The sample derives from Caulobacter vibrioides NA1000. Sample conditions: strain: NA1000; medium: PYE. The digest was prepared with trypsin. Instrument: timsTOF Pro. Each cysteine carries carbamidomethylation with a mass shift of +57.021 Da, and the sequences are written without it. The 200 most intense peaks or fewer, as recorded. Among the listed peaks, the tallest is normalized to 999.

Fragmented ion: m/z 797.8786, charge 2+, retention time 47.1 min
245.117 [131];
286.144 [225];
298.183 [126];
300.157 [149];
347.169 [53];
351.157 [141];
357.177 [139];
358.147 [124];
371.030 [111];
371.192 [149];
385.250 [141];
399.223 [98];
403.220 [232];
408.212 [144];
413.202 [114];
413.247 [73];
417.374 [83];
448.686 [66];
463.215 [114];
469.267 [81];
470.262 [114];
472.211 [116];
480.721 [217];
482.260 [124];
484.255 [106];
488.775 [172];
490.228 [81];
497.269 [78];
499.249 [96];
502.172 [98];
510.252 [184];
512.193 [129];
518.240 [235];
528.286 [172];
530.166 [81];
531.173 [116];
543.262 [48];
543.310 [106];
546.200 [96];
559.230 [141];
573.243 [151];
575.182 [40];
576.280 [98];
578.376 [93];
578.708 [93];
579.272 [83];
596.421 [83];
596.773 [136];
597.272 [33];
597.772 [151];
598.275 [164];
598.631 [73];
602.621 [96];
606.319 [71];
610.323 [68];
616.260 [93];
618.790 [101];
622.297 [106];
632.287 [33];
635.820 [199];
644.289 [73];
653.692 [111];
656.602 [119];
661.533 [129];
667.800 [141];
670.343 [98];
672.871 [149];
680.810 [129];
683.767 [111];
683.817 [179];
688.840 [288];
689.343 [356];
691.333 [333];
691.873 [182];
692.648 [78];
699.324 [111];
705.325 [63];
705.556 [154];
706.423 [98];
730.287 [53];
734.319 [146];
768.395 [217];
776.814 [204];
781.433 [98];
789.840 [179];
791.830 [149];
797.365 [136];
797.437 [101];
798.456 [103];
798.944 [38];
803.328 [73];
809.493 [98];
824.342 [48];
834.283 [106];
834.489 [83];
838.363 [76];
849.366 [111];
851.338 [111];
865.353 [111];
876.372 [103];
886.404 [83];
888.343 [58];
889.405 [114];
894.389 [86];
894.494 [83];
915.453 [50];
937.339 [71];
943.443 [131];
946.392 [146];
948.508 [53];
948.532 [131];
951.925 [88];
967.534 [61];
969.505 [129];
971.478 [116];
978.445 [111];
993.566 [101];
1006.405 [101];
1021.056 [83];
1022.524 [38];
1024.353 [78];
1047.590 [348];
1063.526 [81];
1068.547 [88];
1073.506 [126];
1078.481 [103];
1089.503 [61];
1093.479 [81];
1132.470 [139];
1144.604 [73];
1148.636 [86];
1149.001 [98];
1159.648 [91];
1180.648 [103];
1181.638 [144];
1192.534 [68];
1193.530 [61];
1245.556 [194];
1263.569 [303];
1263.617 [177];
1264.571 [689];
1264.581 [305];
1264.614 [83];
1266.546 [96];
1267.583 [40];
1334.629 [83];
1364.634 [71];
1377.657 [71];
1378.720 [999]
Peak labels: y4 403.220, y5 +D 518.240, b3 +IAD 300.157, b4 +L 413.247, b6 +DY 691.333, b9 +DTA 978.445, b11 +VD 1192.534, b12 +A 1263.569, y7-18 670.343, b5-18 510.252, b8-18 889.405, b12-18 1245.556, b11 M+1 1193.530, b12 M+1 1264.581
Proposed peptide: IADLDYDTAVDALAE (prob. 85%)
Chemical formula: C69H107N15O28; Precursor mass error: +1.0 ppm; Intensity explained: 13%; Cleavages seen: 7 of 14; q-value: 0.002